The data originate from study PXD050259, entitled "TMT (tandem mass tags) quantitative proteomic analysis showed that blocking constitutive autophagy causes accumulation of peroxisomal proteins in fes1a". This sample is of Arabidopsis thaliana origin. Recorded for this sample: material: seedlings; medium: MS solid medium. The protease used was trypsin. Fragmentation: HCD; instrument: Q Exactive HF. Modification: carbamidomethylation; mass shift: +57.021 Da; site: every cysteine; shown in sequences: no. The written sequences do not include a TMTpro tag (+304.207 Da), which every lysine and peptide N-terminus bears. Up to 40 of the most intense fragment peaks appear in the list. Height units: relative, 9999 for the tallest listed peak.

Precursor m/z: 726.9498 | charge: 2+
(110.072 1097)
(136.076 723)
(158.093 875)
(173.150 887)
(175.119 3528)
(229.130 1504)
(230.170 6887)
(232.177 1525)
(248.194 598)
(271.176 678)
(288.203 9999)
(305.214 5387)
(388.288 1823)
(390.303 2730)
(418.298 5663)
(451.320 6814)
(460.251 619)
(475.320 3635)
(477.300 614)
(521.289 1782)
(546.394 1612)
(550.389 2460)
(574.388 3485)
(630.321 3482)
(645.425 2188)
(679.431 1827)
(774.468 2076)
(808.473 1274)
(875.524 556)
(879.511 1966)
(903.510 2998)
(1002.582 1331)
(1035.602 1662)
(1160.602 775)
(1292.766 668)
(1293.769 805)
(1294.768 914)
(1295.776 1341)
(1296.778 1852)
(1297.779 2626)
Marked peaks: y1 +K (451.320) | y2 +V (550.389) | y3 +E (679.431) | y4 +E (808.473) | y5 +A (879.511) | y7 +GV (1035.602) | b1 +L (418.298) | b2 +G (475.320) | b3 +V (574.388) | b4 +A (645.425) | b5 +E (774.468) | b6 +E (903.510) | b7 +V (1002.582) | a1 (390.303) | a3 (546.394) | whole tag (305.214)
Ranked matches:
- LGVAEEVK [confident, 99%]
Modifications: only the fixed ones
Calculated monoisotopic mass: 1451.8845 Da
Backbone bonds with an ion: 7 of 7
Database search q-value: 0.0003
Residues whose order the peaks leave open: none